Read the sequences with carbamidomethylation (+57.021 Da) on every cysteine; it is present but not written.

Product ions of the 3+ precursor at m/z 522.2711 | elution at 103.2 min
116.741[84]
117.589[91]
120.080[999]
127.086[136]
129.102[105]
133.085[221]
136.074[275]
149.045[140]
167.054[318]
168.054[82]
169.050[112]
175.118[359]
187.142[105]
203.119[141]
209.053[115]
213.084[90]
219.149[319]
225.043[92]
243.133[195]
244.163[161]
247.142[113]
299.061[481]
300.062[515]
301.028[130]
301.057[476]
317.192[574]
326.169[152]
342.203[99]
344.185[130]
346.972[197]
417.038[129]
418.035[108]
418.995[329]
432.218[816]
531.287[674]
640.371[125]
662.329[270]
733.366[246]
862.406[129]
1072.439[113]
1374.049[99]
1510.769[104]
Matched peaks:
* 175.118 = y1 +R
* 317.192 = y3 +AA
* 432.218 = y4 +D
* 531.287 = y5 +V
* 662.329 = y6 +M
* 733.366 = y7 +A
* 862.406 = y8 +E
* 247.142 = b2 +FV
* 219.149 = a2
* 243.133 = LE internal
* 342.203 = VLE internal
* 120.080 = immonium F
Ranking:
* FVLETLEAMVDAAR, 0.99
Modified residues: none
Calculated monoisotopic mass: 1563.7967 Da
Precursor error: -3.3 ppm
Share of listed intensity explained: 47%
Source protein: N-ethylmaleimide reductase (nemA, A0A0K2G676)
Stretches of unproven order: F1-V2, L3-L6

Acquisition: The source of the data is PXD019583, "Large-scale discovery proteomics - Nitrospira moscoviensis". The specimen is from Nitrospira moscoviensis. The sample: run type: fraction series; strain: M-1; genome: NZ_CP011801.1; material: cells; medium: NOB mineral salts medium with nitrite; setting: membrane bioreactor, steady state; extract: soluble protein fraction, high pH reversed-phase fractionated; fraction: high pH fraction 6. The proteins were cleaved with trypsin. Acquisition was done on Q Exactive.